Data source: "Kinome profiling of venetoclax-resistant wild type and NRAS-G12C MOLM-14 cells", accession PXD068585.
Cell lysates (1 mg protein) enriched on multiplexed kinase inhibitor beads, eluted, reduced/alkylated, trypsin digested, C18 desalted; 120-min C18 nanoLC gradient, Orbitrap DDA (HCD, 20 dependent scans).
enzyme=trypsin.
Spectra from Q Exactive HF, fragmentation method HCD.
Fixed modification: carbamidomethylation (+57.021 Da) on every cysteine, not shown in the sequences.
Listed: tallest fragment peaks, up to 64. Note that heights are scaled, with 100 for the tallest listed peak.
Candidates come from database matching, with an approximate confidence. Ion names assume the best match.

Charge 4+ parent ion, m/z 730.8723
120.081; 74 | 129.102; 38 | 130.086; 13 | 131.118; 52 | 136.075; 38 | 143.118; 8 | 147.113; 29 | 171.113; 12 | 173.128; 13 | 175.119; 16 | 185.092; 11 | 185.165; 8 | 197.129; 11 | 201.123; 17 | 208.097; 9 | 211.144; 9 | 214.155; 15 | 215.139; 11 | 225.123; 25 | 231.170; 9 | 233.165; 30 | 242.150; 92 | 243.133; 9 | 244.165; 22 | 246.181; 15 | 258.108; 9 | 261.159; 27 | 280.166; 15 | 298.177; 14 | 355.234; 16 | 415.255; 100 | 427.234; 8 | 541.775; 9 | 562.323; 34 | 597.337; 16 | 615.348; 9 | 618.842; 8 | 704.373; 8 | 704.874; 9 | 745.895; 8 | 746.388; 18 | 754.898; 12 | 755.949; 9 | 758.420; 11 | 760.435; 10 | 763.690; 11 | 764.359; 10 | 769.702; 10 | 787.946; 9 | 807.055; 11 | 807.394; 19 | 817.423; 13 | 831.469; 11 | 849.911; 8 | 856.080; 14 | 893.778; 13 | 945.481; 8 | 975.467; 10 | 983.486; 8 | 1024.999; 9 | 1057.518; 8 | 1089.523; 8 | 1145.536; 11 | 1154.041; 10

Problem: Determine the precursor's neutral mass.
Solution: 2919.460 Da, where the mass equals 4 times (m/z − 1.00728).

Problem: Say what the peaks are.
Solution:
mz,ion
147.113,y1 +K
244.165,y2 +P
746.388,y6
817.423,y7 +A
945.481,y8 +Q
541.775,y9^2+ +H
849.911,y15^2+
975.467,y17^2+ +NH
1024.999,y18^2+ +V
1089.523,y19^2+ +E
807.055,y21^3+ +IQ
856.080,y22^3+ +F
893.778,y23^3+ +L
242.150,b2 +LQ
355.234,b3 +L
129.102,y1-H2O
130.086,y1-NH3
1057.518,y19-CH4SO^2+
225.123,b2-NH3
214.155,a2
120.081,immonium F
807.394,y21^3+ 13C

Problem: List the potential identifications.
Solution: LQLFIQEVNHAVEETSHQALQNM[Oxidation]PK
Assignment confidence: 0.99

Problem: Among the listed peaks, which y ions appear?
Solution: y1, y2, y6, y7, y8, y9, y15, y17, y18, y19, y21, y22 and y23.